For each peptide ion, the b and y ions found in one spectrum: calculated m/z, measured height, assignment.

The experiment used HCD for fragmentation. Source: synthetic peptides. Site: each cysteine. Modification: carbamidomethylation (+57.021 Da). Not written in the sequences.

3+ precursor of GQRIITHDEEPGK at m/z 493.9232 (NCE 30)
[147.113,22] (y1);[186.087,2] (b2);[204.134,15] (y2);[228.140,1] (b4(2+));[301.187,69] (y3)
[335.206,1] (b6(2+));[342.188,4] (b3);[403.735,17] (b7(2+));[406.183,28] (y7(2+));[430.230,4] (y4)
[455.272,12] (b4);[456.707,6] (y8(2+));[461.249,48] (b8(2+));[525.770,47] (b9(2+));[559.272,12] (y5)
[568.357,24] (b5);[590.291,100] (b10(2+));[638.818,15] (b11(2+));[647.841,2] (y11(2+));[667.328,22] (b12(2+))
[669.404,33] (b6);[674.299,45] (y6);[806.463,7] (b7);[811.358,13] (y7);[912.406,7] (y8)
[921.490,5] (b8);[1050.533,2] (b9);[1179.575,2] (b10)

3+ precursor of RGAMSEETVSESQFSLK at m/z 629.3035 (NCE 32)
[147.113,17] (y1);[260.197,10] (y2);[285.167,3] (b3);[316.645,1] (b6(2+));[347.229,24] (y3)
[355.198,1] (y6(2+));[381.166,5] (b7(2+));[416.207,19] (b4);[431.690,15] (b8(2+));[463.235,2] (y8(2+))
[481.224,1] (b9(2+));[494.297,21] (y4);[503.239,18] (b5);[512.769,1] (y9(2+));[524.740,3] (b10(2+))
[563.293,1] (y10(2+));[622.356,8] (y5);[632.282,53] (b6);[632.777,1] (b12(2+));[709.388,48] (y6)
[761.325,60] (b7);[770.341,1] (b14(2+));[838.430,26] (y7);[862.372,57] (b8);[925.463,100] (y8)
[961.441,14] (b9);[1024.531,13] (y9);[1048.473,4] (b10);[1125.579,5] (y10);[1177.515,2] (b11)
[1392.606,1] (b13)

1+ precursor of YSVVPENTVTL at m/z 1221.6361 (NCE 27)
[251.103,2] (b2);[350.171,9] (b3);[449.239,7] (b4);[546.292,1] (b5);[547.309,1] (y5)
[675.335,3] (b6);[773.404,100] (y7);[789.378,4] (b7);[890.425,11] (b8);[989.494,11] (b9)
[1090.542,5] (b10)

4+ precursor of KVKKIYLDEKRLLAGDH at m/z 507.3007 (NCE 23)
[156.077,100] (y1);[228.171,9] (b2);[242.684,10] (b4(2+));[299.226,11] (b5(2+));[346.861,8] (y9(3+))
[380.758,23] (b6(2+));[422.898,13] (y11(3+));[437.300,33] (b7(2+));[455.267,73] (y8(2+));[467.957,6] (b11(3+))
[477.253,33] (y12(3+));[484.361,7] (b4);[494.813,21] (b8(2+));[505.652,10] (b12(3+));[514.947,24] (y13(3+))
[519.788,36] (y9(2+));[543.347,8] (b13(3+));[557.646,8] (y14(3+));[559.334,52] (b9(2+));[577.302,49] (y10(2+))
[600.344,67] (y15(3+));[624.375,71] (b16(3+));[633.367,99] (y16(3+));[633.844,44] (y11(2+));[715.375,30] (y12(2+))
[771.917,9] (y13(2+));[835.965,8] (y14(2+))

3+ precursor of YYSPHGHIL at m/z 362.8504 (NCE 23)
[132.102,31] (y1);[245.186,11] (y2);[288.666,29] (y5(2+));[327.134,7] (b2);[337.193,90] (y6(2+))
[380.709,55] (y7(2+));[421.683,24] (b7(2+));[439.266,15] (y4);[462.240,100] (y8(2+));[576.325,13] (y5)
[673.378,44] (y6);[760.410,7] (y7);[842.358,19] (b7)

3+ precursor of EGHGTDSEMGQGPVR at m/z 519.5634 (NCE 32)
[175.119,19] (y1);[186.124,7] (y3(2+));[187.071,1] (b2);[214.634,3] (y4(2+));[274.187,3] (y2)
[278.664,4] (y5(2+));[307.174,2] (y6(2+));[324.130,6] (b3);[342.633,2] (b7(2+));[371.240,18] (y3)
[372.695,5] (y7(2+));[381.152,4] (b4);[407.154,5] (b8(2+));[428.262,87] (y4);[482.199,4] (b5)
[501.185,2] (b10(2+));[556.320,28] (y5);[597.226,10] (b6);[613.342,100] (y6);[684.258,16] (b7)
[744.382,33] (y7);[813.301,67] (b8);[873.425,2] (y8);[944.341,6] (b9);[1001.363,5] (b10)